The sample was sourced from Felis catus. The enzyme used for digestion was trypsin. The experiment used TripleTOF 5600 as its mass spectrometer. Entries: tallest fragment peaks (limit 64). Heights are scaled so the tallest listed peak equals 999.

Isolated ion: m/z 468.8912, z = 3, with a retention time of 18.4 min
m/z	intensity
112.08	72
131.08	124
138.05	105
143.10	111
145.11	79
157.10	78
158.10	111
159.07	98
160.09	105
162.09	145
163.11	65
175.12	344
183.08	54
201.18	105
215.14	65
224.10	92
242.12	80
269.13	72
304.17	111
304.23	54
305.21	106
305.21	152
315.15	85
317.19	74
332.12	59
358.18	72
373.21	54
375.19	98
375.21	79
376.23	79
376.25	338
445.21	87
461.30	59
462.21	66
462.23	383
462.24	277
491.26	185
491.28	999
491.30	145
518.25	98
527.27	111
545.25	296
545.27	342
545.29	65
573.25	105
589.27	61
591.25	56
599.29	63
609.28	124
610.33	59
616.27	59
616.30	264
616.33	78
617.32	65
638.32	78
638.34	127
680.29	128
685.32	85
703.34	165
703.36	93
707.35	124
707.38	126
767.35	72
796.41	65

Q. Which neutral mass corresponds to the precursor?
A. The m/z less the proton mass (1.00728), all multiplied by 3, is 1403.652 Da.

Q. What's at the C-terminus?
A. Arginine, R.

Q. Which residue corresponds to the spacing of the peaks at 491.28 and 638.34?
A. Measured gap 147.06 versus residue mass 147.07: a match to phenylalanine (F).

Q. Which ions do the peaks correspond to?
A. y1 at 175.12 | y4 at 462.23 | y6 at 680.29 | b2 at 491.28 | b3 at 638.34 | b5 at 796.41 | y1-NH3 at 158.10 | y3-NH3 at 358.18 | y4-NH3 at 445.21 | y5-CH4SO at 545.27 | y5-H2O at 591.25 | y6-CH4SO at 616.30 | y7-CH4SO at 703.34 | whole tag at 305.21

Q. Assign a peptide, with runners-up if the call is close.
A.
* (itraq8)-ADFSAM(ox)SAER - very strong

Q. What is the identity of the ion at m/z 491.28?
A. m/z 491.28 is due to b2, that is, the first 2 residues (AD), charge 1+.

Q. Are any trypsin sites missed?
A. Missed sites: 0.

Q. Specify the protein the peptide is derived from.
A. Serpin domain-containing protein (SERPINB9, A0ABI7XTT4), residues 370 to 379.

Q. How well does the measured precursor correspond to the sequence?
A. The error is -10.0 ppm, given a calculated m/z of 468.8959.